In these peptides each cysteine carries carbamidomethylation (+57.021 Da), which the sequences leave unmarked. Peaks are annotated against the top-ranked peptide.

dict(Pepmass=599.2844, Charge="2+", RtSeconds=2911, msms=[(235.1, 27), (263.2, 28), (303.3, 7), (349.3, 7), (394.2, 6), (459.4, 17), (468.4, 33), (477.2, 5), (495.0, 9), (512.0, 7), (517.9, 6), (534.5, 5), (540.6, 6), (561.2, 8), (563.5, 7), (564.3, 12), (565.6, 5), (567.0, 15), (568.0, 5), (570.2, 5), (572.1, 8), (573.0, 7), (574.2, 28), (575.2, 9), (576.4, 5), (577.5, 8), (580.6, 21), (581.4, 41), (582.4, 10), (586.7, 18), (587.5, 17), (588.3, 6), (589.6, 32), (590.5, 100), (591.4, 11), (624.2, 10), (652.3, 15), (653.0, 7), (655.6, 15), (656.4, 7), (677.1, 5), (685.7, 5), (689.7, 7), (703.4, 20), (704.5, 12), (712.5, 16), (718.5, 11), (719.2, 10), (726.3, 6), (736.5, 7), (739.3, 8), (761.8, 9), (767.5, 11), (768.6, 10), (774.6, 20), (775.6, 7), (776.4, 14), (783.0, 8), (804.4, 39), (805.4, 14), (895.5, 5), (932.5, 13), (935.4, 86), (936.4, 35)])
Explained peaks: a2 = 235.1, b2 = 263.2, y2 = 303.3, b3 = 394.2, y4 = 459.4, y8²⁺ = 468.4, b4-H2O = 477.2, b4 = 495.0, y9²⁺ = 517.9, y5 = 574.2, y5+i = 575.2, p-H2O²⁺ = 590.5, b5 = 624.2, y6 = 703.4, b6 = 739.3, y7 = 804.4, y7+i = 805.4, b8 = 895.5, y8 = 935.4, y8+i = 936.4
Peptide matches:
1. YVMTEDGVQR: 99%
PTMs: none; Explained intensity: 50%; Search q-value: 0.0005; Precursor neutral mass: 1196.554 Da; Residues the ladder does not order: G7-V8, Q9-R10

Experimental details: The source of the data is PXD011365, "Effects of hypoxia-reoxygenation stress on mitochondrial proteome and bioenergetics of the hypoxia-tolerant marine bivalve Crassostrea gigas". organism=Magallana gigas. The sample: material: gill mitochondria; extract: phosphoprotein-enriched mitochondrial proteins. Cleaved with trypsin. Which fragmentation method? CID. Fragment tolerance: 0.5 m/z.